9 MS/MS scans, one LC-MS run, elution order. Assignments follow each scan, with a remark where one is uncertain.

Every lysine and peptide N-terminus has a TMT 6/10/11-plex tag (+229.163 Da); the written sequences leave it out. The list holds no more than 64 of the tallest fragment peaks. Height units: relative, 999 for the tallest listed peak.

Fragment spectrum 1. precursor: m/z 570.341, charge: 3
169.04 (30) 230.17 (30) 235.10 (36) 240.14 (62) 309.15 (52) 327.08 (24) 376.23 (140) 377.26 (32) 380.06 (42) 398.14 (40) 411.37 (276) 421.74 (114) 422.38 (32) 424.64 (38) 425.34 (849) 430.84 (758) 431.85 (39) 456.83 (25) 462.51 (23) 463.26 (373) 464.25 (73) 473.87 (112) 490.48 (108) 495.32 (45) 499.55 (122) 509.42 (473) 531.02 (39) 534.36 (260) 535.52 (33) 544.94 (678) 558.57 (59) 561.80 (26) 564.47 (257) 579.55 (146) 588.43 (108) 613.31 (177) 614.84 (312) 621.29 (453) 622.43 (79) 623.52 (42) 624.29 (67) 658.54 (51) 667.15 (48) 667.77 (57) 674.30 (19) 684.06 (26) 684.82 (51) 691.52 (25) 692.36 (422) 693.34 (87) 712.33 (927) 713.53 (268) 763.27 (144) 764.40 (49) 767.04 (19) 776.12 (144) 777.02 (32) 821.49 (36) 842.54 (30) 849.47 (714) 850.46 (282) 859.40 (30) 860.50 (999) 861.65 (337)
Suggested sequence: GVLNVHPAASASK (prob. 99%)
Mods: only the fixed ones
Assignments:
- y1+ +K, 376.23
- y2+ +S, 463.26
- y3+ +A, 534.36
- y4+ +S, 621.29
- y5+ +A, 692.36
- y6+ +A, 763.27
- y7+ +P, 860.50
- y7++, 430.84
- y8++ +H, 499.55
- b4+, 613.31
- b6+ +VH, 849.47
- b6++, 425.34
- b7++ +P, 473.87
- b8++ +A, 509.42
- b9++ +A, 544.94
- b10++ +S, 588.43
- y7-H2O++, 421.74
- y8-H2O++, 490.48
- b10-H2O++, 579.55
- b11-H2O++, 614.84
- b5+ or y12++, 712.33
- precursor-H2O+++, 564.47
- y1+ M+1, 377.26
- y2+ M+1, 464.25
- y3+ M+1, 535.52
- y4+ M+1, 622.43
- y5+ M+1, 693.34
- y6+ M+1, 764.40
- b6+ M+1, 850.46
- y7+ M+1, 861.65

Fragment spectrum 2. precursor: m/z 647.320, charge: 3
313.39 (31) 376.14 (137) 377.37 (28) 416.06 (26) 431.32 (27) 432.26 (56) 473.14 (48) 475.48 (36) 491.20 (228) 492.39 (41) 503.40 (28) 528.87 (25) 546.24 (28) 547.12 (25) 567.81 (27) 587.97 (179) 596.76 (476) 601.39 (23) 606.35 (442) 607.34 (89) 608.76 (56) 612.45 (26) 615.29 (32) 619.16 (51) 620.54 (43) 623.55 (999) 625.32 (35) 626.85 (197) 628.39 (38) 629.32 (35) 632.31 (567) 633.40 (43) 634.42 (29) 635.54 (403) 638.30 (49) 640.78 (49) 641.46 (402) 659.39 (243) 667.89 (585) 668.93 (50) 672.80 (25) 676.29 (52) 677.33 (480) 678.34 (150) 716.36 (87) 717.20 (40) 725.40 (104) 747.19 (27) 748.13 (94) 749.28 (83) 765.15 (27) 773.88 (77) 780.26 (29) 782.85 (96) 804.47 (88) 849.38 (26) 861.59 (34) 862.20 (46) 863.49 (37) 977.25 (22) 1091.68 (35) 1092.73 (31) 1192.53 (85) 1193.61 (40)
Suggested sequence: LGEM(ox)WN(deam)NTAADDK (prob. 65%); LGEM(ox)WNN(deam)TAADDK (prob. 15%); LGEMW(ox)N(deam)NTAADDK (prob. 10%)
These differ only in where the modification sits.
Assignments (top candidate):
- y1+ +K, 376.14
- y2+ +D, 491.20
- y3+ +D, 606.35
- y4+ +A, 677.33
- y5+ +A, 748.13
- y6+ +T, 849.38
- b4+, 676.29
- b6+ +WN(deam), 977.25
- b7++ +N, 546.24
- b8+ +T, 1192.53
- b8++, 596.76
- b9++ +A, 632.31
- b10++ +A, 667.89
- b11++ +D, 725.40
- b12++ +D, 782.85
- b8-H2O++, 587.97
- b11-H2O++, 716.36
- precursor-H2O+++, 641.46
- y2+ M+1, 492.39
- y3+ M+1, 607.34
- y4+ M+1, 678.34
- b8+ M+1, 1193.61

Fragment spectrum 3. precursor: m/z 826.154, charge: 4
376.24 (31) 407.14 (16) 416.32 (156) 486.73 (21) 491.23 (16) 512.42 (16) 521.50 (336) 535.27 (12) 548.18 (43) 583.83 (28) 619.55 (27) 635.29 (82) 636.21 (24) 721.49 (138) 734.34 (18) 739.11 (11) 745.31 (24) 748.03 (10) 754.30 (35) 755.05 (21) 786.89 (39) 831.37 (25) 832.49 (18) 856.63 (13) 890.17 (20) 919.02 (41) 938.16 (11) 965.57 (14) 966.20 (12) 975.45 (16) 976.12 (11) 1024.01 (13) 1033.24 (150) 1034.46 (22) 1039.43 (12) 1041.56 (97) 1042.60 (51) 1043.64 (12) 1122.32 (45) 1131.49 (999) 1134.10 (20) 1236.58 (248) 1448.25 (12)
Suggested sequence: GPRT(ph)PPGPPPPDDDEDDPVPLPVSGDK (prob. 85%)
Mods: phosphorylation on T4
Assignments:
- y1+ +K, 376.24
- y2+ +D, 491.23
- y3+ +G, 548.18
- y4+ +S, 635.29
- y6+ +PV, 831.37
- y6++, 416.32
- y8+ +PL, 1041.56
- y8++, 521.50
- y10++ +PV, 619.55
- b4+, 721.49
- b17++, 1033.24
- b19++ +PV, 1131.49
- b13-H2O++, 786.89
- y4+ M+1, 636.21
- y8+ M+1, 1042.60

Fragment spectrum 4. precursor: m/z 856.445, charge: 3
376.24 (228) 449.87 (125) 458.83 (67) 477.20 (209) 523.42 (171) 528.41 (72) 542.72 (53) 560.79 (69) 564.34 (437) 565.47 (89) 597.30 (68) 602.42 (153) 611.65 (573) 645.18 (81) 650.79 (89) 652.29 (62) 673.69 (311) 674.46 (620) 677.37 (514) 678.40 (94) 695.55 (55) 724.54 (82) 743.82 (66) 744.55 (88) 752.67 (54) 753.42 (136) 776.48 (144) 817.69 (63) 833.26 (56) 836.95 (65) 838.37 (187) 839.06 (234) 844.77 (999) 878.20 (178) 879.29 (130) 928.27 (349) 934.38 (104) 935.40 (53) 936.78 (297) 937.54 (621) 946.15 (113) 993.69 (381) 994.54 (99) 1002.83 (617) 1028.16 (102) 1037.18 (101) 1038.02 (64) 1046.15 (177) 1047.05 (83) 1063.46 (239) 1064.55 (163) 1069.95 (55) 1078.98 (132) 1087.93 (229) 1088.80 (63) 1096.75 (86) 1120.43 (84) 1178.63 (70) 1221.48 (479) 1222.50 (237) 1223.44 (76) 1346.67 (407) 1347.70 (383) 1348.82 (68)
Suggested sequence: AASADSTTEGTPAD(-h2o)GFTVLSTK (prob. 60%); AASADSTTEGTPADGFT(-h2o)VLSTK (prob. 25%)
These differ only in where the modification sits.
Assignments (top candidate):
- y1+ +K, 376.24
- y2+ +T, 477.20
- y3+ +S, 564.34
- y4+ +L, 677.37
- y5+ +V, 776.48
- y9+, 1178.63
- y11+ +PA, 1346.67
- y11++, 673.69
- y12++ +T, 724.54
- y14++ +EG, 817.69
- b5+, 645.18
- b7+ +ST, 833.26
- b8+ +T, 934.38
- b9+ +E, 1063.46
- b10+ +G, 1120.43
- b10++, 560.79
- b11+ +T, 1221.48
- b11++, 611.65
- b13++ +PA, 695.55
- b18++, 946.15
- b19++ +L, 1002.83
- b21++ +ST, 1096.75
- b11-H2O++, 602.42
- b12-H2O++, 650.79
- b16-H2O++, 836.95
- b19-H2O++, 993.69
- b20-H2O++, 1037.18
- b20++ or y19-H2O++, 1046.15
- y3+ M+1, 565.47
- y4+ M+1, 678.40
- b8+ M+1, 935.40
- b11+ M+1, 1222.50
- y11+ M+1, 1347.70

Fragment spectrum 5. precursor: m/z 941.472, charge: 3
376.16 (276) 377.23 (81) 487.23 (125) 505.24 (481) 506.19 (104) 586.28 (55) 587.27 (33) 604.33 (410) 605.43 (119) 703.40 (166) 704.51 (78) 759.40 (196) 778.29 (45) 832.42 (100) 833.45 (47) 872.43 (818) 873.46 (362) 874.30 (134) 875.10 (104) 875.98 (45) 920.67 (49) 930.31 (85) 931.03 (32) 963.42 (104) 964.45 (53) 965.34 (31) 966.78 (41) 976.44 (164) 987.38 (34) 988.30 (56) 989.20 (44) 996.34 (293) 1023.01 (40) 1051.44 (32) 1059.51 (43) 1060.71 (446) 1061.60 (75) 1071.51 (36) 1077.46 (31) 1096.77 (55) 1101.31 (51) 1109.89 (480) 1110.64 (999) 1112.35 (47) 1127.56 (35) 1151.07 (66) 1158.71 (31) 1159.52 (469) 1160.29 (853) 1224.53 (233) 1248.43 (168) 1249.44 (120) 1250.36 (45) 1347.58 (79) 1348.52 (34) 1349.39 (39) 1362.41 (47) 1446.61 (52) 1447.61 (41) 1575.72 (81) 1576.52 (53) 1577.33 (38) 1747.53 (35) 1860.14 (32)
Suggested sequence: EQNSALPTSSQ(deam)DEELMEVVEK (prob. 35%); EQN(deam)SALPTSSQDEELMEVVEK (prob. 25%)
These differ only in where the modification sits.
Assignments (top candidate):
- y1+ +K, 376.16
- y2+ +E, 505.24
- y3+ +V, 604.33
- y4+ +V, 703.40
- y5+ +E, 832.42
- y6+ +M, 963.42
- y15++, 976.44
- b2+ +EQ, 487.23
- b5+ +NSA, 759.40
- b6+ +L, 872.43
- b15++, 930.31
- b16++ +M, 996.34
- b17++ +E, 1060.71
- b18++ +V, 1109.89
- b19++ +V, 1159.52
- b20++ +E, 1224.53
- y3-H2O+, 586.28
- b17-H2O++, 1051.44
- y1+ M+1, 377.23
- y2+ M+1, 506.19
- y3+ M+1, 605.43
- y4+ M+1, 704.51
- b6+ M+1, 873.46
- y6+ M+1, 964.45

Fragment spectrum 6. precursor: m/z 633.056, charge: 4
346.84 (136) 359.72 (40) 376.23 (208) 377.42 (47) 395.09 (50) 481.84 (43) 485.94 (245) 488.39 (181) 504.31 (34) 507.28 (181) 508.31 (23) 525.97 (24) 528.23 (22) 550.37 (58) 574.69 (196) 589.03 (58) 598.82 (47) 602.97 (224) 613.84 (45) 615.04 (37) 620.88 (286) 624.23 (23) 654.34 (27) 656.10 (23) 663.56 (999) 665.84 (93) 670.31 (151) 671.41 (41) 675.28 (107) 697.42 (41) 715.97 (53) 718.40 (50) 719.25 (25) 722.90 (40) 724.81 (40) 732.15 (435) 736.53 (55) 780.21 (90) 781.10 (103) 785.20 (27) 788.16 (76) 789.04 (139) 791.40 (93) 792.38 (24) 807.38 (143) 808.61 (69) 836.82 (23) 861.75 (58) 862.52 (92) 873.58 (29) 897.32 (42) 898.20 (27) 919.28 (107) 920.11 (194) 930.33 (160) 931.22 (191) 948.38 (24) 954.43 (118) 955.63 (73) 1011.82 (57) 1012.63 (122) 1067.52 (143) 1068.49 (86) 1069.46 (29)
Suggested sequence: EEFTAFLHPEEYDYMK, carrying a sodium ion in place of a proton (+21.982 Da) at an undetermined site (prob. 90%)
Assignments:
- y1+ +K, 376.23
- y2+ +M, 507.28
- y3+ +Y, 670.31
- y5++ +YD(na), 485.94
- y8++ +PEE, 663.56
- y9++ +H, 732.15
- y12++ +AFL, 897.32
- b6+, 954.43
- b7+ +L, 1067.52
- b8++ +H, 602.97
- b10++ +PE, 715.97
- b13++ +EYD(na), 930.33
- y9+++ or b2+, 488.39
- y4+ or b5+, 807.38
- y1+ M+1, 377.42
- y2+ M+1, 508.31
- y3+ M+1, 671.41
- b6+ M+1, 955.63
- b7+ M+1, 1068.49

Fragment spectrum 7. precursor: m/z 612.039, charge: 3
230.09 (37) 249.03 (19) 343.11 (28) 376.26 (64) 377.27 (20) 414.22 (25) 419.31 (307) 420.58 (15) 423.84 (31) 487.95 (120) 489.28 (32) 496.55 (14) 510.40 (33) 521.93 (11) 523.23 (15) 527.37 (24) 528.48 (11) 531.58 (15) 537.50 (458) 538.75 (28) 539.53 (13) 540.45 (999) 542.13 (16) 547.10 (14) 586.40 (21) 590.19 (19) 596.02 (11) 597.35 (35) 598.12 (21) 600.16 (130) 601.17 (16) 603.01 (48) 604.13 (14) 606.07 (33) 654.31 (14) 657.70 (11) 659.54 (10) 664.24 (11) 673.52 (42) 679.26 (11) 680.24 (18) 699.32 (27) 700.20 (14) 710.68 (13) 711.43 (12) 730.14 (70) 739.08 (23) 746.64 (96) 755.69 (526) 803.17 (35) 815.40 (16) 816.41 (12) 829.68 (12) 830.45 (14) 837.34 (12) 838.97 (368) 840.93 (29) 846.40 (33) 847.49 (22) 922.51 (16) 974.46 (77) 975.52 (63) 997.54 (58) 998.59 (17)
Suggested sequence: none found

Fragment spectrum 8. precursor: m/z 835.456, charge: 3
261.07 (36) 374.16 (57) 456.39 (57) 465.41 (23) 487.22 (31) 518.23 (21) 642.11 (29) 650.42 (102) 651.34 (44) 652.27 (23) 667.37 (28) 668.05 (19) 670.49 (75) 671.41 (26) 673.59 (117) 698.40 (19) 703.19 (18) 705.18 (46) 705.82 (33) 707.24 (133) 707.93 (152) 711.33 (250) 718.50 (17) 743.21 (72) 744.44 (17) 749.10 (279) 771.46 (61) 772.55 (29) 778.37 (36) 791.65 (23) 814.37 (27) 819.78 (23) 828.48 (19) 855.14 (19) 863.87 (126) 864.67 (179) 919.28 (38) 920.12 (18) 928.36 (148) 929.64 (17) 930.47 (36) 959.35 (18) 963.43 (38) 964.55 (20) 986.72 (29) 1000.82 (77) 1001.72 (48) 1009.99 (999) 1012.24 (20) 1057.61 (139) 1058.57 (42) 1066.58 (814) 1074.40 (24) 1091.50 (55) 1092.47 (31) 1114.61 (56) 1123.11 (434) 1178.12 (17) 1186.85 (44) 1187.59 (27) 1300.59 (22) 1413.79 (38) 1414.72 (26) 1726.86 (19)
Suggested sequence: IITITGTQDQIQNAQYLLQN (prob. 90%)
Mods: only the fixed ones
Termini: one end was not made by the enzyme
Assignments:
- y2+ +QN, 261.07
- y3+ +L, 374.16
- y4+ +L, 487.22
- y5+ +Y, 650.42
- y6+ +Q, 778.37
- y8+ +NA, 963.43
- y9+ +Q, 1091.50
- b2+ +II, 456.39
- b4+ +TI, 670.49
- b5+ +T, 771.46
- b6+ +G, 828.48
- b7+ +T, 929.64
- b8+ +Q, 1057.61
- b10+ +DQ, 1300.59
- b11+ +I, 1413.79
- b11++, 707.24
- b14+ +QNA, 1726.86
- b14++, 863.87
- b15++ +Q, 928.36
- b16++ +Y, 1009.99
- b18++ +LL, 1123.11
- b19++ +Q, 1186.85
- y9-NH3+, 1074.40
- y10-NH3+, 1187.59
- y5+ M+1, 651.34
- b4+ M+1, 671.41
- b5+ M+1, 772.55
- y8+ M+1, 964.55
- b8+ M+1, 1058.57
- y9+ M+1, 1092.47
- b11+ M+1, 1414.72

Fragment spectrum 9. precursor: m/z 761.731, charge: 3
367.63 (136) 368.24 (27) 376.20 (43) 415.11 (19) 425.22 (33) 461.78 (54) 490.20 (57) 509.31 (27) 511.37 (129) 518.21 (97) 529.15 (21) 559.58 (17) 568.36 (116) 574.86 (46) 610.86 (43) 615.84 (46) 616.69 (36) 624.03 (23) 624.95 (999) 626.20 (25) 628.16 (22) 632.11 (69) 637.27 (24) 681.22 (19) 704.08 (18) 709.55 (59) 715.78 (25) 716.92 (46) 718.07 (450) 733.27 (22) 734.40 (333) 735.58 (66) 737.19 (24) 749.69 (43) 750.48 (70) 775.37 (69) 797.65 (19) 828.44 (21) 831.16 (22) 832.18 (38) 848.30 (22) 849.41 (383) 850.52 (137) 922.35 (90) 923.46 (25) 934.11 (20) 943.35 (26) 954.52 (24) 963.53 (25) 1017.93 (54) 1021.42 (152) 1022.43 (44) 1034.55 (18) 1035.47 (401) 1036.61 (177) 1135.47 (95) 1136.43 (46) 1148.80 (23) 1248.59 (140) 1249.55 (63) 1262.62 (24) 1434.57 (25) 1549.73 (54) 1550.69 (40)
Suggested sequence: ATGGSDGFVNIWDPFNK (prob. 99%)
Mods: only the fixed ones
Termini: one end was not made by the enzyme
Assignments:
- y1+ +K, 376.20
- y2+ +N, 490.20
- y3+ +F, 637.27
- y4+ +P, 734.40
- y4++, 367.63
- y5+ +D, 849.41
- y5++, 425.22
- y6+ +W, 1035.47
- y6++, 518.21
- y7++ +I, 574.86
- y8+ +N, 1262.62
- b8+, 922.35
- b8++, 461.78
- b9+ +V, 1021.42
- b9++, 511.37
- b10+ +N, 1135.47
- b10++, 568.36
- b11+ +I, 1248.59
- b11++, 624.95
- b12+ +W, 1434.57
- b12++, 718.07
- b13+ +D, 1549.73
- b16++ +PFN, 954.52
- b11-H2O++, 615.84
- y4+ M+1, 735.58
- y5+ M+1, 850.52
- b8+ M+1, 923.46
- b9+ M+1, 1022.43
- y6+ M+1, 1036.61
- b10+ M+1, 1136.43
- b11+ M+1, 1249.55
- b13+ M+1, 1550.69

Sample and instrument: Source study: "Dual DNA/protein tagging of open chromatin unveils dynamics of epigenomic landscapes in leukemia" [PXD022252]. Species of origin: Homo sapiens. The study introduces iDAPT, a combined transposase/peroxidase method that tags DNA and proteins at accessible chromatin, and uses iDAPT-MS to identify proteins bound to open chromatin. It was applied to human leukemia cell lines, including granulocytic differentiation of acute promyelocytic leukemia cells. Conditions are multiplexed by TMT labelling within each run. The sample: material: nuclear lysate; extract: streptavidin enrichment of biotin-tagged chromatin proteins. Protease for the digest: trypsin. The fragmentation method was CID, and the measurements were made on LTQ Orbitrap. MS2 resolution: low (0.5 m/z tolerance).